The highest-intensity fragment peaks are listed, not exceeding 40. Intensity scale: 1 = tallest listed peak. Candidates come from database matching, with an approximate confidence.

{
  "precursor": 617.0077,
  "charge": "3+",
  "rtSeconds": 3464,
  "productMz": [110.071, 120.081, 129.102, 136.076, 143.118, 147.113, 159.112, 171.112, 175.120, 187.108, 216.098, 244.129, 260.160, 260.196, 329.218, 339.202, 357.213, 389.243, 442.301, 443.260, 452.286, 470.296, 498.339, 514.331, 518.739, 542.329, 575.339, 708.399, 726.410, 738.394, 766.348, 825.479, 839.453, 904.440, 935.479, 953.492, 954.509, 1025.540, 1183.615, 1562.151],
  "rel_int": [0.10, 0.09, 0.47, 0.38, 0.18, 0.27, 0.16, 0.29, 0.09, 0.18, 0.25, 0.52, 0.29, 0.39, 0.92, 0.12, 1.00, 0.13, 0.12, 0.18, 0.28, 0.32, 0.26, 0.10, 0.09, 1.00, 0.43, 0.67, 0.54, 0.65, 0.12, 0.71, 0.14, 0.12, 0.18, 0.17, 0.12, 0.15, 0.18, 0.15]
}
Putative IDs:
* KSQVVPSVANTYSVEIK (confidence 0.99)
Modified residues: none; Chemical formula: C82H137N21O27; Share of listed intensity explained: 62%; Protein: Terribly reduced optic lobes, isoform BD (trol, A0ACD4DAU3); Protein positions: 2169-2185; Taxon: Drosophila melanogaster; Observed mass: 1848.001 Da; Order taken from the database: K1-V4, P6-S7, S13-V14
Assigned peaks: y1-H2O = 129.102; imm. Y = 136.076; int. VA-CO = 143.118; y1 = 147.113; int. SV-CO = 159.112; int. VA = 171.112; int. SV = 187.108; int. SQ = 216.098; y2 = 260.196; y3 = 389.243; b4 = 443.260; y4-H2O = 470.296; a5 = 514.331; b5 = 542.329; y5 = 575.339; b7-H2O = 708.399; b7 = 726.410; y6 = 738.394; b8 = 825.479; y7 = 839.453; y8-H2O = 935.479; y8 = 953.492

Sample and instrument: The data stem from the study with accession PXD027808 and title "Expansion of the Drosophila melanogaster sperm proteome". The biological material was derived from Drosophila melanogaster. Experimental condition: strain: w1118; material: sperm from seminal vesicles; time: 7 days old; medium: cornmeal medium. For digestion, trypsin was used. MS instrument: Q Exactive.